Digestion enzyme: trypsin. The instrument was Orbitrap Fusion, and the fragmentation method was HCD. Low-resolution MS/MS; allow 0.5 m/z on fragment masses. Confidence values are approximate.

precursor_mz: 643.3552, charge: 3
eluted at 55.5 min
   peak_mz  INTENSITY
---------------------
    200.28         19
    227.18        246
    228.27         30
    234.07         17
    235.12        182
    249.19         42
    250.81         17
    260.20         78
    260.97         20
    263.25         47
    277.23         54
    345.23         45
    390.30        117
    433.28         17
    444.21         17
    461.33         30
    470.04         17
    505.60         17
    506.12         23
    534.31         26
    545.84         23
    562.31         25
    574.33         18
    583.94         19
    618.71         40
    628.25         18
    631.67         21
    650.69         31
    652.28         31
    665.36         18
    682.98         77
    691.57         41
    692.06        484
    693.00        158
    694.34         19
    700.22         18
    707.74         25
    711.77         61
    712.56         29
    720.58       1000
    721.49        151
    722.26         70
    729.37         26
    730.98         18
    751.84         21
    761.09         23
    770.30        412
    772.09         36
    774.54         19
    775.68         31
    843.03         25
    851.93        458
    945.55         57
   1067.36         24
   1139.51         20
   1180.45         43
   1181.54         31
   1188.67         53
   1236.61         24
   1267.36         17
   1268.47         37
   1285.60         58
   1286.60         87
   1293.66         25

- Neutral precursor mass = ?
  1927.044 Da, where the mass equals 3 times (m/z − 1.00728).

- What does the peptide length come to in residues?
  A total of 17 residues.

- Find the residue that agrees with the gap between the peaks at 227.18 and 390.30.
  The spacing of 163.12 matches tyrosine (Y), whose residue mass is 163.06.

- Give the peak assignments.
  b2 at 227.18, y2 at 260.20, b3 at 390.30, a4 at 461.33, y12-18^2+ at 682.98, y12^2+ at 692.06, y13^2+ at 720.58, y6 at 729.37, y14^2+ at 770.30, y15^2+ at 851.93, y8 at 945.55, y10 at 1188.67, y11 at 1285.60

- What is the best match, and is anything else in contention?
  LLYVGPPNETDREAILK
ID confidence: 99%

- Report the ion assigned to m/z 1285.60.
  The annotation at m/z 1285.60 is y11, which stands for the last 11 residues (PNETDREAILK), charge 1+.

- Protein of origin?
  Calmodulin-interacting protein 111 (CIP111, Q9LET7), residues 888 to 904 (other genes whose proteins hold it: 4).

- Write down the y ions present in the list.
  y2, y6, y8, y10, y11, y12, y13, y14 and y15.

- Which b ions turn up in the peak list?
  b2 and b3.